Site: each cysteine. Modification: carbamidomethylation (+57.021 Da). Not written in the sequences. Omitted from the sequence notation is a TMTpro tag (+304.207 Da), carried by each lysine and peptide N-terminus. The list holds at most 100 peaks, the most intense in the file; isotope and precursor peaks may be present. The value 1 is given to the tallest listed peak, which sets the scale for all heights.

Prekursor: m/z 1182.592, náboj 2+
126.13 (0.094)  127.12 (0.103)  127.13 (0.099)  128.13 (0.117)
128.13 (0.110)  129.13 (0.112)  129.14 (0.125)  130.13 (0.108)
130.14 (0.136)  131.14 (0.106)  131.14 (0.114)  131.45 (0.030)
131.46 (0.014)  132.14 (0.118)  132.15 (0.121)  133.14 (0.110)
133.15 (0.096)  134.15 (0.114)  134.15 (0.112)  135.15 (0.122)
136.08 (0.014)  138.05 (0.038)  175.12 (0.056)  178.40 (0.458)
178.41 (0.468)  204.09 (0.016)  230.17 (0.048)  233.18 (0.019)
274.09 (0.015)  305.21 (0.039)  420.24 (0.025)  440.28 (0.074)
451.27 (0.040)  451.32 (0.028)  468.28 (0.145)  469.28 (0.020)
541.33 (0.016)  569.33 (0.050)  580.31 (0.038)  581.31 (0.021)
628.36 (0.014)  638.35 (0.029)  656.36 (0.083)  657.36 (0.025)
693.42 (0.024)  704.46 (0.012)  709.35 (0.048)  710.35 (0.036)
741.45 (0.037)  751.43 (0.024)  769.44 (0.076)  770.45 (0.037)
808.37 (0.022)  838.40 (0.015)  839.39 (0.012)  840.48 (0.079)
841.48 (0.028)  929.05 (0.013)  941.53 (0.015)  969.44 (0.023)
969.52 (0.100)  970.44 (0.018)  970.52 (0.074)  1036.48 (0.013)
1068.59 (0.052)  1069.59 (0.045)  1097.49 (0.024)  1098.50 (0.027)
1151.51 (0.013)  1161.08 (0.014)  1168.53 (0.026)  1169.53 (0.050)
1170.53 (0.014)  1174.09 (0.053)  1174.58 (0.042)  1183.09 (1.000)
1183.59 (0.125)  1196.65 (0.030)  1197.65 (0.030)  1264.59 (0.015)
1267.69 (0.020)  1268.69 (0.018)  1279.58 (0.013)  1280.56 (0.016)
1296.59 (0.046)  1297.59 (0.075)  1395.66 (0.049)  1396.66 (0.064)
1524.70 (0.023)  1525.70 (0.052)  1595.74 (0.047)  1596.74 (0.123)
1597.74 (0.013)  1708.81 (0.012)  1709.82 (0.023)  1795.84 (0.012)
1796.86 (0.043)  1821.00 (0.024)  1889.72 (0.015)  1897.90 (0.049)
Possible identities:
- YTSIAEVQAQMEEEYLR, probability 99%
Theoretical neutral mass: 2363.1640 Da | Matched intensity: 58% | Bond coverage: 15 of 16 | Protein's organism: Homo sapiens
Annotated peaks:
ion	m/z
y1	175.12
y3	451.27
y4	580.31
y5	709.35
y6	838.40
y7	969.44
y8	1097.49
y9	1168.53
y10	1296.59
y11	1395.66
y12	1524.70
y13	1595.74
y14	1708.81
y15	1795.84
b1	468.28
b2	569.33
b3	656.36
b4	769.44
b5	840.48
b6	969.52
b7	1068.59
b8	1196.65
b9	1267.69
y9-NH3	1151.51
b3-H2O	638.35
b4-H2O	751.43
a1	440.28
a2	541.33
a3	628.36
a4	741.45
a6	941.53
prec-NH3 2+	1174.09
imm(Y)	136.08
whole tag	305.21
reporter	126.13
reporter	127.12
reporter	127.13
reporter	128.13
reporter	128.13
reporter	129.13
reporter	129.14
reporter	130.13
reporter	130.14
reporter	131.14
reporter	131.14
reporter	132.14
reporter	132.15
reporter	133.14
reporter	133.15
reporter	134.15
reporter	134.15
reporter	135.15
b1 iso1	469.28
y4 iso1	581.31
b3 iso1	657.36
y5 iso1	710.35
b4 iso1	770.45
y6 iso1	839.39
b5 iso1	841.48
y7 iso1	970.44
b6 iso1	970.52
b7 iso1	1069.59
y8 iso1	1098.50
prec-NH3 2+ iso1	1174.58
b8 iso1	1197.65
b9 iso1	1268.69
y11 iso1	1396.66
y14 iso1	1709.82

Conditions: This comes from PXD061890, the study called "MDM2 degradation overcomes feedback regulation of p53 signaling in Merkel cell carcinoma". Sampled organism(s): Homo sapiens. Proteolysis was carried out with trypsin. The instrument in this experiment was Orbitrap Fusion Lumos; ions were fragmented by HCD.